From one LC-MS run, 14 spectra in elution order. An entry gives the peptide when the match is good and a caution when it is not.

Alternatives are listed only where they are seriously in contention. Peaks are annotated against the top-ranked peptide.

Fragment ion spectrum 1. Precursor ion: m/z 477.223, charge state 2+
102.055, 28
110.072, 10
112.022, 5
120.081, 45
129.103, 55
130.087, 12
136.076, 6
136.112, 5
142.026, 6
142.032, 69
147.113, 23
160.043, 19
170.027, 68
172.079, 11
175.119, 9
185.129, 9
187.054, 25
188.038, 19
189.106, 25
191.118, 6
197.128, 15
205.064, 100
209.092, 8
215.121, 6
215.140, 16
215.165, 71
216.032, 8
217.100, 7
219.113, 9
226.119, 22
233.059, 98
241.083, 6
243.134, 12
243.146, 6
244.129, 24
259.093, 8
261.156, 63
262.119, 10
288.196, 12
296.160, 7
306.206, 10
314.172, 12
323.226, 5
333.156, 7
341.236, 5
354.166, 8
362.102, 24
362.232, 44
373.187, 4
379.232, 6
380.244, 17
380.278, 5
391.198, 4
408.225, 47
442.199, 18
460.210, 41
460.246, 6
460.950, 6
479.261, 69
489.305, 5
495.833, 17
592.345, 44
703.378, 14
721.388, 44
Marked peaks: -
Call: none found
Precursor neutral mass: 952.431 Da

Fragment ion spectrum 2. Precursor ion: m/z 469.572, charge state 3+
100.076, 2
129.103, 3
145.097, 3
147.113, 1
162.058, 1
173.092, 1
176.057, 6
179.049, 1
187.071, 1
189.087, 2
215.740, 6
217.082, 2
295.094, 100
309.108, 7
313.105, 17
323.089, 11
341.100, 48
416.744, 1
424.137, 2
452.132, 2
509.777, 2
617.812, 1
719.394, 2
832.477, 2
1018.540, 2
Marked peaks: 129.103 [y1-H2O], 145.097 [a2], 719.394 [y6], 1018.540 [y9], 832.477 [y7], 509.777 [y9²⁺], 617.812 [y11²⁺], 173.092 [b2], 147.113 [y1], 416.744 [y7²⁺]
Call: ATSEGEISEKVEK
Certainty: 90%
Precursor neutral mass: 1405.694 Da

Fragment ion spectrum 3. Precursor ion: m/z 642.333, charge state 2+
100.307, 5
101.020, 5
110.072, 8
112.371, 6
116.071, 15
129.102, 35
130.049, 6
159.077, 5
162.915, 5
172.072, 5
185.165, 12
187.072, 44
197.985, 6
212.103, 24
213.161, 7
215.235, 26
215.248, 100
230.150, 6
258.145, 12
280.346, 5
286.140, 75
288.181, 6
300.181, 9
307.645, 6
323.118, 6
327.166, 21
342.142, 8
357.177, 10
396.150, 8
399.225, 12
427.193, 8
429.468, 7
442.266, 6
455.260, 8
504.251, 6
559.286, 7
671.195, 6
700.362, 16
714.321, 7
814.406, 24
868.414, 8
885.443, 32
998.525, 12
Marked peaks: 286.140 [b3], 187.072 [b2], 885.443 [y9], 814.406 [y8], 212.103 [y2-H2O], 327.166 [y3], 700.362 [y7], 116.071 [y1], 258.145 [a3], 998.525 [y10], 185.165 [int(VI-CO)], 399.225 [b4], 455.260 [y4], 868.414 [y9-NH3], 213.161 [int(VI)], 230.150 [int(TK)], 172.072 [int(NG)], 159.077 [a2]
Call: GEVIANGSTKPNP
Certainty: 99%
Precursor neutral mass: 1282.651 Da

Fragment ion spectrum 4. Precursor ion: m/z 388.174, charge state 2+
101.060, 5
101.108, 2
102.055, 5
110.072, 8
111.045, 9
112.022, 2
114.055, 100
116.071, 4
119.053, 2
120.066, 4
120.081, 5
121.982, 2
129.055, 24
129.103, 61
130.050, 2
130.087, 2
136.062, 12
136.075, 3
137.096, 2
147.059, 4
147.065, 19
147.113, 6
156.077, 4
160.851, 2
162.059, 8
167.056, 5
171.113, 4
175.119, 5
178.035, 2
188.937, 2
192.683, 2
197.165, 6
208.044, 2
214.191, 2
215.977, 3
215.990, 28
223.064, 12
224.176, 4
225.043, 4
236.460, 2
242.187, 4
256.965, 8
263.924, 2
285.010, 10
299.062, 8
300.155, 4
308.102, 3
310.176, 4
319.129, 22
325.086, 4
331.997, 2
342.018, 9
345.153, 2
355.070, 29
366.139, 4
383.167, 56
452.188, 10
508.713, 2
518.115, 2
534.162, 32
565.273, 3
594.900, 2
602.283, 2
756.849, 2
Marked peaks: -
Call: unknown
Precursor neutral mass: 774.333 Da

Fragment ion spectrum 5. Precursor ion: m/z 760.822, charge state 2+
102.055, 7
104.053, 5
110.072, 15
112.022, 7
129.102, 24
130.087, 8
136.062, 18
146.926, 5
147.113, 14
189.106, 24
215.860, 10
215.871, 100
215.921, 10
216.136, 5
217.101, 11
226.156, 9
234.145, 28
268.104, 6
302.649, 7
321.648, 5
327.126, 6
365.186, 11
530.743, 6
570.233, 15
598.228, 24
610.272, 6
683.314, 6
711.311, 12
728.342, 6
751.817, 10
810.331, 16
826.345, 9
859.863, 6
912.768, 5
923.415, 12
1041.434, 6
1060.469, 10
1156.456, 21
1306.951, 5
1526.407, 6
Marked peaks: -
Call: no peptide assigned
Precursor neutral mass: 1519.629 Da

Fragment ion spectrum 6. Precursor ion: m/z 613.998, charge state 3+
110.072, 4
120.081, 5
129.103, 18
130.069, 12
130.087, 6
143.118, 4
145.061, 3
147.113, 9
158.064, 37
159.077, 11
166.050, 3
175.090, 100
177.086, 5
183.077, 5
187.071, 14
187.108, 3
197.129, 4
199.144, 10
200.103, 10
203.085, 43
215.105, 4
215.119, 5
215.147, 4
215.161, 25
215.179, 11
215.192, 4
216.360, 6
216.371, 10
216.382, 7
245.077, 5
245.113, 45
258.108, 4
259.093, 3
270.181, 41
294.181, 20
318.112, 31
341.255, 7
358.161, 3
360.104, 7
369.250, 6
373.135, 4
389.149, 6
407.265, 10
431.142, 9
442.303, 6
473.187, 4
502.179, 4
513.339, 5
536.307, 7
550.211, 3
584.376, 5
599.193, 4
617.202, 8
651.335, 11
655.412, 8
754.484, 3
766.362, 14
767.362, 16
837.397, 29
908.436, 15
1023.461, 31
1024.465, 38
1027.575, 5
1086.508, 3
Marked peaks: 129.103 [y1-H2O], 200.103 [b2], 147.113 [y1], 655.412 [y7], 442.303 [y4], 130.087 [y1-NH3], 183.077 [b2-NH3], 1027.575 [y11], 513.339 [y5], 584.376 [y6], 754.484 [y8], 1086.508 [b10]
Call: AQEEVQKSADVAAAPVVK
Certainty: 90%
Precursor neutral mass: 1838.972 Da

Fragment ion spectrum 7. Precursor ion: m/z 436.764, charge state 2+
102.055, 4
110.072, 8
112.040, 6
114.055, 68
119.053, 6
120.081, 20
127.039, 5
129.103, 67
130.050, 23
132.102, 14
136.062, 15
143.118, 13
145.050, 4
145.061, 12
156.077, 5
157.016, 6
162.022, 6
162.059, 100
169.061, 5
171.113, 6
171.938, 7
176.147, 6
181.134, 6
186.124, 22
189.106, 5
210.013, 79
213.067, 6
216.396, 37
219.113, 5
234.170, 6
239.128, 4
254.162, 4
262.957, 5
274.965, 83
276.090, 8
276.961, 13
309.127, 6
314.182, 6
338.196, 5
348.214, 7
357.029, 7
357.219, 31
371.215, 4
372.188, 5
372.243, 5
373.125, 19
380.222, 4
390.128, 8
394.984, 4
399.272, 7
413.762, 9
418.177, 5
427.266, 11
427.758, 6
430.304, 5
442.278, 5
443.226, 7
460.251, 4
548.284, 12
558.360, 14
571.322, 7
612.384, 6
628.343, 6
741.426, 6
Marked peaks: -
Call: unidentified
Precursor neutral mass: 871.513 Da

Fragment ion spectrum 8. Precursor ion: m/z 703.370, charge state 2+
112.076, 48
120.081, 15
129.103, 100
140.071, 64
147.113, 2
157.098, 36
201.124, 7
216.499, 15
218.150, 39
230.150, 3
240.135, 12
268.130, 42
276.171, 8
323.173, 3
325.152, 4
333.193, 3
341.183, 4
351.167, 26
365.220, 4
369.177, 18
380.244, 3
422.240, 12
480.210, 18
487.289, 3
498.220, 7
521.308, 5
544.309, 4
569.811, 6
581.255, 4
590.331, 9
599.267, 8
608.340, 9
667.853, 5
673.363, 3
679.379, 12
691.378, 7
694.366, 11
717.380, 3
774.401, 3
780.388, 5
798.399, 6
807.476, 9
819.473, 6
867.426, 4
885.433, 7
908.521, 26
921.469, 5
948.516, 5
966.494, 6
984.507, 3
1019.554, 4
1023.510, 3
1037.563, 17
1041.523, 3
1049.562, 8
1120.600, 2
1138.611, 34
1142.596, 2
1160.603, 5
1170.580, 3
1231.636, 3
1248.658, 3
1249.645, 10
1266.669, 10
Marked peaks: 129.103 [a2], 218.150 [y2], 157.098 [b2], 120.081 [immonium F], 422.240 [y4], 694.366 [parent-H2O²⁺], 1249.645 [y12], 201.124 [y2-NH3], 966.494 [b10-H2O], 365.220 [y3], 1170.580 [b12-H2O], 1041.523 [b11], 1231.636 [y12-H2O], 1023.510 [b11-H2O], 984.507 [b10], 147.113 [y1]
Call: GVGVSNDEILGFAK
Certainty: 55%
Precursor neutral mass: 1404.725 Da

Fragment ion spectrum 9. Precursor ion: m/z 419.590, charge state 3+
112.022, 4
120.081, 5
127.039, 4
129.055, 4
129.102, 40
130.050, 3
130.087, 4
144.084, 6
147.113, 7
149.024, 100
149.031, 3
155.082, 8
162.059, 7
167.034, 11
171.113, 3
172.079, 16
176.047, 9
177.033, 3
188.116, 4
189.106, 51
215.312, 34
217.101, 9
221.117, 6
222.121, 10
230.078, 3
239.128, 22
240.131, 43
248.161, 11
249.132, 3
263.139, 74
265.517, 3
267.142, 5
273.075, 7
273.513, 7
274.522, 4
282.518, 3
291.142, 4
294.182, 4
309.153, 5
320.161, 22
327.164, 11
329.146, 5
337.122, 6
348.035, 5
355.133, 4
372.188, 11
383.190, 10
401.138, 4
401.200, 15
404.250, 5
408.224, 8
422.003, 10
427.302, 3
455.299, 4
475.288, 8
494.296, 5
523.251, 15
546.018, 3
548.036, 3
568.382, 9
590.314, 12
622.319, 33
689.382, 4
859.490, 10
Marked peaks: 129.102 [y1-H2O], 590.314 [y6], 248.161 [y2], 859.490 [y9], 568.382 [b6], 475.288 [y5], 147.113 [y1], 404.250 [y4], 494.296 [y10²⁺], 130.087 [y1-NH3], 689.382 [y7], 455.299 [b5], 171.113 [b2], 427.302 [a5]
Call: IGVKGLVDAGVTK
Certainty: 90%
Precursor neutral mass: 1255.748 Da

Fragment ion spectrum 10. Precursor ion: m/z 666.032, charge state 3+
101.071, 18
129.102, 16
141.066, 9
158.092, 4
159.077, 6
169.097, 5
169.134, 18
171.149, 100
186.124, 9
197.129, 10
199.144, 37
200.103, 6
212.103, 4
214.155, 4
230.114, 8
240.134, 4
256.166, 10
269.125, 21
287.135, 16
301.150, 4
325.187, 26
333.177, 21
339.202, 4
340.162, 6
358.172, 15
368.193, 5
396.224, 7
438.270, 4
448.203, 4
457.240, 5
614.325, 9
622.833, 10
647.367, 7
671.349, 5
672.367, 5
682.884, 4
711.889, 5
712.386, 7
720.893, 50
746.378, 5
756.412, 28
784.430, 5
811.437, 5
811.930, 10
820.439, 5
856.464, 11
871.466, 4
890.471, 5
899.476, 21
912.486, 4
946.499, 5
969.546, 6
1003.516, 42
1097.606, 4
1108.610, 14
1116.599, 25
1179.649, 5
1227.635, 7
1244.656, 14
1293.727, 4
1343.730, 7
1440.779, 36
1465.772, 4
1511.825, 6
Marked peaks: 171.149 [a2], 720.893 [y14²⁺], 1003.516 [y10], 199.144 [b2], 1440.779 [y14], 756.412 [y15²⁺], 325.187 [int(PVQ)], 1116.599 [y11], 333.177 [y3], 269.125 [int(GTQ-H2O)], 899.476 [y18²⁺], 169.134 [int(PV-CO)], 101.071 [immonium Q], 287.135 [int(GTQ)], 358.172 [int(GTQA)], 1244.656 [y12], 197.129 [int(PV)], 256.166 [b3], 811.930 [y16-NH3²⁺], 622.833 [y12²⁺], 186.124 [int(GK)], 141.066 [int(GT-H2O)], 614.325 [y12-NH3²⁺], 230.114 [int(TQ)], 1227.635 [y12-NH3], 712.386 [y14-NH3²⁺], 396.224 [int(QAPV)], 1343.730 [y13], 159.077 [int(GT)], 200.103 [int(QA)], 1511.825 [y15], 811.437 [y16-H2O²⁺], 746.378 [y7], 946.499 [y9], 672.367 [y13²⁺], 820.439 [y16²⁺], 890.471 [y18-H2O²⁺], 711.889 [y14-H2O²⁺], 169.097 [int(AP)], 339.202 [b4-H2O], 301.150 [int(TQA)], 212.103 [int(TQ-H2O)], 438.270 [int(PVQL)], 448.203 [y4]
Call: VVGTQAPVQLGSLRAADGKE
Certainty: 99%
Precursor neutral mass: 1995.074 Da

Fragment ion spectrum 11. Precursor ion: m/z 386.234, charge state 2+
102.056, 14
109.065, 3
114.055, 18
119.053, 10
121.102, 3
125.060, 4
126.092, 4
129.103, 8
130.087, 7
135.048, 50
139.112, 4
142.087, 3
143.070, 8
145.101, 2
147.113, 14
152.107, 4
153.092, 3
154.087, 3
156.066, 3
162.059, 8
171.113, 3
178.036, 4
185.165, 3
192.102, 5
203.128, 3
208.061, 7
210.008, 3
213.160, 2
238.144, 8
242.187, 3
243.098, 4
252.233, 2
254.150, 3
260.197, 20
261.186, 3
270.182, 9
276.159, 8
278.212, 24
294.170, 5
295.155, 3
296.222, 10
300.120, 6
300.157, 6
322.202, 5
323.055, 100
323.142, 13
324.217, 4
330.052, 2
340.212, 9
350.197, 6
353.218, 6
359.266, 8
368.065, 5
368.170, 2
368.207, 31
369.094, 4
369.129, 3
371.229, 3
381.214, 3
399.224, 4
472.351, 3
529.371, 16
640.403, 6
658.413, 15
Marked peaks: 260.197 [y2], 114.055 [b1], 529.371 [y5], 658.413 [y6], 102.056 [immonium E], 147.113 [y1], 270.182 [int(GLV)], 359.266 [y3], 129.103 [y1-H2O], 130.087 [y1-NH3], 300.120 [b3], 300.157 [int(EGL)], 640.403 [y6-H2O], 399.224 [int(EGLV)], 243.098 [b2], 242.187 [y2-H2O], 472.351 [y4]
Call: (ac)-AEGLVLK
Certainty: 99%
Precursor neutral mass: 770.453 Da

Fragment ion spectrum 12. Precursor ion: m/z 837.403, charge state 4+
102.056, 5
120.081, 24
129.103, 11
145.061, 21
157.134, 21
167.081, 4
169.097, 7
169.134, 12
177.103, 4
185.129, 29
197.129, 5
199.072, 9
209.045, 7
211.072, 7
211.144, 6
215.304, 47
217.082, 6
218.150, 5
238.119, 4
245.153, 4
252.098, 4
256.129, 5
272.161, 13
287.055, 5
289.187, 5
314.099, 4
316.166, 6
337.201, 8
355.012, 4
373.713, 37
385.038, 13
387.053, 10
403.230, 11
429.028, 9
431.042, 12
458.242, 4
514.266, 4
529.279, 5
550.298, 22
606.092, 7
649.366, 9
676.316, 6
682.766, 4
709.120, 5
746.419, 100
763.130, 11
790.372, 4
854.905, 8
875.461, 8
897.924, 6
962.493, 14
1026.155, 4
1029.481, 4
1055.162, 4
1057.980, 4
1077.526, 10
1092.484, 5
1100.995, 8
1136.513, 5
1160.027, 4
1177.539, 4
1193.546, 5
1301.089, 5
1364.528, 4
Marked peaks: 746.419 [y7], 373.713 [y7²⁺], 185.129 [b2], 120.081 [immonium F], 550.298 [y5], 145.061 [int(SG)], 157.134 [a2], 962.493 [y9], 272.161 [b3], 169.134 [int(PV-CO)], 403.230 [y4], 129.103 [y1-H2O], 1077.526 [y10], 649.366 [y6], 199.072 [int(SE-H2O)], 875.461 [y8], 169.097 [int(PA)], 217.082 [int(SE)], 316.166 [int(PAF)], 676.316 [y13-NH3²⁺], 197.129 [int(PV)], 289.187 [y3], 529.279 [int(PVFNA)], 218.150 [y2], 102.056 [immonium E], 256.129 [int(ASP)], 1301.089 [b25²⁺], 238.119 [int(ASP-H2O)], 458.242 [int(PVFN)]
Call: LASPAFSEASKKAQEAM(ox)QSSGFDSEPVFNAAK
Certainty: 90%
Precursor neutral mass: 3345.583 Da

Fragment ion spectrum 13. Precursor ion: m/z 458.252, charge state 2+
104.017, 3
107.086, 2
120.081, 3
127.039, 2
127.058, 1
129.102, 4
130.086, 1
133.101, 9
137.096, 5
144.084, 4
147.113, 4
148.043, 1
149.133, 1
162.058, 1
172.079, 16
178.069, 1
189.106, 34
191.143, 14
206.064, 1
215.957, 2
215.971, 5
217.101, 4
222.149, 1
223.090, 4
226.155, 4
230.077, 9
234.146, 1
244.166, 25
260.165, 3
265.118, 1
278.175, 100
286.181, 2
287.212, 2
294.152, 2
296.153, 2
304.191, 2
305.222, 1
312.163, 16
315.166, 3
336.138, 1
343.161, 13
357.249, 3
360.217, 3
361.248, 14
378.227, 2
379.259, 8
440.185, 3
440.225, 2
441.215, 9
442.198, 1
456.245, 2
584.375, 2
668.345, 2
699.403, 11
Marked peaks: 244.166 [y2], 147.113 [y1], 129.102 [y1-H2O], 226.155 [y2-H2O], 357.249 [y3], 584.375 [y5], 130.086 [y1-NH3]
Call: MEALNLPK
Certainty: 75%
Precursor neutral mass: 914.489 Da

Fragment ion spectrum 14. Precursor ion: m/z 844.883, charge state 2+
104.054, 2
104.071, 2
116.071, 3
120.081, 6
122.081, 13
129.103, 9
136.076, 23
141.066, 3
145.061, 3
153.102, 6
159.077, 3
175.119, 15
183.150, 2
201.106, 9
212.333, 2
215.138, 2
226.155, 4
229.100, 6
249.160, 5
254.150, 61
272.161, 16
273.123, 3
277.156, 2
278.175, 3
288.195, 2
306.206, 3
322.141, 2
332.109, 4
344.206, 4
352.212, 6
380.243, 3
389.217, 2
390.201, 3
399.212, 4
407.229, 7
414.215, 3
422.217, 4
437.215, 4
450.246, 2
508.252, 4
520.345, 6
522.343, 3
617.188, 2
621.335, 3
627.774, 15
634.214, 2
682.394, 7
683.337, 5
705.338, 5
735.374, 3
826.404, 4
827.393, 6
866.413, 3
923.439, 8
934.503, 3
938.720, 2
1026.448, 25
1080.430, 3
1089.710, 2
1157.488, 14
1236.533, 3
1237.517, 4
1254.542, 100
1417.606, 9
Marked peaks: 254.150 [b3-H2O], 1026.448 [y9], 272.161 [b3], 175.119 [y1], 1417.606 [y12], 923.439 [y8], 120.081 [immonium F], 508.252 [y4], 437.215 [y3], 621.335 [y5], 141.066 [b2-H2O], 866.413 [y7], 735.374 [y6], 159.077 [b2], 273.123 [y2-NH3], 104.054 [immonium M]
Call: GTLFPM[+15.9949]CGMNLAFDR
Certainty: 60%
Could also be: GTLFP[+15.9949]MCGMNLAFDR (30%)
Precursor neutral mass: 1687.751 Da

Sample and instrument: Source species: Arabidopsis thaliana. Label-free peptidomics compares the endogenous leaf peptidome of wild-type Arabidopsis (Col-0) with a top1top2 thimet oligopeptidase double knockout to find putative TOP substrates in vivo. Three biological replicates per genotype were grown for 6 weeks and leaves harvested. Leaves ground in liquid N2, extracted with 10% TCA in acetone; peptides isolated by SCX SPE, desalted on C18; nanoLC on HSS T3 C18, 5-40% acetonitrile gradient; Q Exactive HF-X positive mode, top-20 DDA HCD. Recorded for this sample: strain: Col-0; material: leaf (rosette); genotype: wild type; time: 6 weeks; extract: TCA/acetone extract, SCX peptide enrichment. The enzyme used for digestion was trypsin. These spectra were measured on Q Exactive HF-X.